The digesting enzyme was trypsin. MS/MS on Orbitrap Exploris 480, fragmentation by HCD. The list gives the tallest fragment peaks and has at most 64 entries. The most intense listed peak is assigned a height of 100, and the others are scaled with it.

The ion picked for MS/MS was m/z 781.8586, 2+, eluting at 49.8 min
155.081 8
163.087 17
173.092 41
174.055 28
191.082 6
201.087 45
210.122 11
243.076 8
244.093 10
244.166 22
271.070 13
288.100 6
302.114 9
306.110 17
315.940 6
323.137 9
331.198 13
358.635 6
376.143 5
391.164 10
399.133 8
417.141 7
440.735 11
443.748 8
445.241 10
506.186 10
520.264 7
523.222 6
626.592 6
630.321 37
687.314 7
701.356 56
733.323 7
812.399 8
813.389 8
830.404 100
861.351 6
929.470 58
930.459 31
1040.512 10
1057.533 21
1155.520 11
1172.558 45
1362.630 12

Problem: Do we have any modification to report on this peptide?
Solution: Affirmative: oxidation to kynurenine on W3.

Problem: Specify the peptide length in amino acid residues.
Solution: Length: 14 residues.

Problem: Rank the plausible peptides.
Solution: AEW[Trp->Kynurenin]DQVEAGQNSPK
Confidence: high

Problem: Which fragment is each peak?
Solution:
- 173.09: a_2
- 201.09: b_2
- 244.09: internal DQ
- 244.17: y_2
- 306.11: internal W[Trp->Kynurenin]D
- 331.20: y_3
- 391.16: b_3
- 445.24: y_4
- 506.19: b_4
- 520.26: y_10-H2O^2
- 630.32: y_6
- 701.36: y_7
- 733.32: b_6
- 812.40: y_8-H2O
- 830.40: y_8
- 929.47: y_9
- 1040.51: y_10-NH3
- 1057.53: y_10
- 1155.52: y_11-NH3
- 1172.56: y_11
- 1362.63: y_12

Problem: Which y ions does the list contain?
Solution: y2, y3, y4, y6, y7, y8, y9, y10, y11 and y12.